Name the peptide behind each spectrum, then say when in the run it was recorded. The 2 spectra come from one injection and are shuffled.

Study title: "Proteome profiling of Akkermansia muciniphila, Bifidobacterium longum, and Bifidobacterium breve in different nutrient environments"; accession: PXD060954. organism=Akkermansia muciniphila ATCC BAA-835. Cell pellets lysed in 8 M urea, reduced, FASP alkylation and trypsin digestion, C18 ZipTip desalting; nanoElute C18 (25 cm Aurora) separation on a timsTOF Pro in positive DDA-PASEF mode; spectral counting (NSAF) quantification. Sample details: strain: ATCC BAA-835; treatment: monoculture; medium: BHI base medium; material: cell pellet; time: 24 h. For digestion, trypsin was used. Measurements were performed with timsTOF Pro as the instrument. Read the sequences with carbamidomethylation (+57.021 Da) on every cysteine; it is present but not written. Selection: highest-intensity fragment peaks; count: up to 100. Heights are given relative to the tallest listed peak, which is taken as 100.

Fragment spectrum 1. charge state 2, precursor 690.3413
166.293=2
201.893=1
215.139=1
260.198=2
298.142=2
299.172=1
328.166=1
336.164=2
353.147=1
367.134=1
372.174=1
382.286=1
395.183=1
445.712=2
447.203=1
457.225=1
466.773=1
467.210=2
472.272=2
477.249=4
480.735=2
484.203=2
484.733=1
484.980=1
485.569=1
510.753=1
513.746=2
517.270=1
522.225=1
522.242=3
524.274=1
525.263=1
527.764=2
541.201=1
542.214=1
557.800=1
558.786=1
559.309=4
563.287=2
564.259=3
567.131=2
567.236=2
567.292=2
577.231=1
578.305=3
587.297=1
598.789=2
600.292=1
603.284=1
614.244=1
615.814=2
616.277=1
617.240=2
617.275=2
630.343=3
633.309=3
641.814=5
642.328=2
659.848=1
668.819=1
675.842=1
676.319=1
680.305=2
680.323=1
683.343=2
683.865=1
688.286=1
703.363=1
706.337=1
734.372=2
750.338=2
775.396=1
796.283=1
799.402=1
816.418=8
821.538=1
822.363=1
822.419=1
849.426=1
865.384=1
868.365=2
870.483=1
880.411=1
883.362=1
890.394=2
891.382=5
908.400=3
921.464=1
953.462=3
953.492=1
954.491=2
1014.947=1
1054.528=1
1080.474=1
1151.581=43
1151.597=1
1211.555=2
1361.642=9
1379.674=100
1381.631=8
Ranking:
1. PMPTHWASPDIK - 99%
What each peak is: 260.198: y2; 336.164: internal PTH; 395.183: internal HWA; 472.272: y4; 477.249: y8(2+); 522.242: internal PTHW; 527.764: y9(2+); 559.309: y5; 564.259: b5; 567.292: y10-H2O(2+); 630.343: y6; 633.309: y11-NH3(2+); 641.814: y11(2+); 750.338: b6; 799.402: y7-NH3; 816.418: y7; 880.411: a8; 890.394: b8-H2O; 908.400: b8; 953.492: y8; 1054.528: y9; 1151.581: y10; 1379.674: p
Retention time: 14.5 min

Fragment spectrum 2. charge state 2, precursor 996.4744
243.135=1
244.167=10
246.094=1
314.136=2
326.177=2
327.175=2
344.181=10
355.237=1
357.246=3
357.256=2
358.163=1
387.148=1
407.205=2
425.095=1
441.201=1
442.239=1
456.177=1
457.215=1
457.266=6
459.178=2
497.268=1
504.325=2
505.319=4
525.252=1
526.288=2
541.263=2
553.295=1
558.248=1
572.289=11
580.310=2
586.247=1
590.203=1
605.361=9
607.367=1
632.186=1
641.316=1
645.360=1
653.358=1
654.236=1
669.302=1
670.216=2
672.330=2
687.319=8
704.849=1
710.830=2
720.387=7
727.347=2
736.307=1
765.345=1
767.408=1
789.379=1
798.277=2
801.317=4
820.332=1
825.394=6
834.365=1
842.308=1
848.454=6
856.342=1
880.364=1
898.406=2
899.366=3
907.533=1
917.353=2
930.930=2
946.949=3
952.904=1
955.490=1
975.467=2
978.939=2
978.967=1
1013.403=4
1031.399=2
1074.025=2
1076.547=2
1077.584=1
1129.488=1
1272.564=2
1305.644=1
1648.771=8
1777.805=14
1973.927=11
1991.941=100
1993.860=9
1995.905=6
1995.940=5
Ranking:
1. TLELDDNDN(deam)LQDTFIPK - 90%
2. TLELDDN(deam)DNLQDTFIPK - 5%
Positional isomers that this scan does not fully resolve.
What each peak is (top candidate): 244.167: y2; 326.177: b3-H2O; 344.181: b3; 357.246: y3; 358.163: internal ELD; 457.266: b4; 504.325: y4; 572.289: b5; 605.361: y5; 669.302: b6-H2O; 687.319: b6; 710.830: y12(2+); 720.387: y6; 848.454: y7; 899.366: b8-NH3; 1013.403: b9-H2O; 1031.399: b9; 1076.547: y9; 1272.564: b11; 1305.644: y11; 1648.771: y14; 1777.805: y15; 1991.941: p
Retention time: 20.6 min